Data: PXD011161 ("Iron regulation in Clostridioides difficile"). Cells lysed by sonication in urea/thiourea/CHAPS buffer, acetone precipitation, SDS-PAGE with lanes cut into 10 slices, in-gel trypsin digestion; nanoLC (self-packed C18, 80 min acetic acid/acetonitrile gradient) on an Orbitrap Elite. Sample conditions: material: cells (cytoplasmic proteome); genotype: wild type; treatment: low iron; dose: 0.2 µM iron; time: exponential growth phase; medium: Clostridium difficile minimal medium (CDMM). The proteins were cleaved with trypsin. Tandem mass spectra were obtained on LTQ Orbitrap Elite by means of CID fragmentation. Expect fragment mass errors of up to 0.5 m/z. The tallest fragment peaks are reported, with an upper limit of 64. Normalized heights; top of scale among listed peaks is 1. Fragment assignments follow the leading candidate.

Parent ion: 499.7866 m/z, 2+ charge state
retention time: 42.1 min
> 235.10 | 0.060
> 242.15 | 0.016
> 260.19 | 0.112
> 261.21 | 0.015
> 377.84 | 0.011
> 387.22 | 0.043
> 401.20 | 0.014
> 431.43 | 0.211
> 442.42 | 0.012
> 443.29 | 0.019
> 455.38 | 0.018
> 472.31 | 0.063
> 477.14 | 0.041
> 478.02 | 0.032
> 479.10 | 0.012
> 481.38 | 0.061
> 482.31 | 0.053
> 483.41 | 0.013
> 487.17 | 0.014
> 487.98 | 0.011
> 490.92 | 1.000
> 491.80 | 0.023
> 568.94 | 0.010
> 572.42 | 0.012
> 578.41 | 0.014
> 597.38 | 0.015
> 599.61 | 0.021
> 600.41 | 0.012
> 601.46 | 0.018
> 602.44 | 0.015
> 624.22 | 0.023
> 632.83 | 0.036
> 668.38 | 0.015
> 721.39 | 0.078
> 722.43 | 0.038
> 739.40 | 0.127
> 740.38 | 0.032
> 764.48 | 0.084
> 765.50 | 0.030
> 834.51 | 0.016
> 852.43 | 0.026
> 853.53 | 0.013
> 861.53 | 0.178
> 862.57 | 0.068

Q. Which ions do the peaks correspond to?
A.
260.19  y2
764.48  y6
861.53  y7
431.43  y7++
235.10  b2
739.40  b6
852.43  b7
721.39  b6-H2O
490.92  p-H2O++
722.43  b6-H2O 13C
740.38  b6 13C
765.50  y6 13C
853.53  b7 13C
862.57  y7 13C

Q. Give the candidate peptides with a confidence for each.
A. HPYVLELK
Match confidence: high, 98%

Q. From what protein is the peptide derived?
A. DUF4132 domain-containing protein (KRQ00_003468, A0A9P3WVS3), residues 1330 to 1337 (not unique: other genes encoding it, 6).

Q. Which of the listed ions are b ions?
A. b2, b6 and b7.

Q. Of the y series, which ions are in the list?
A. y2, y6 and y7.

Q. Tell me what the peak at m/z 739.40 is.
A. At m/z 739.40: b6, corresponding to the first 6 residues (HPYVLE), charge 1+.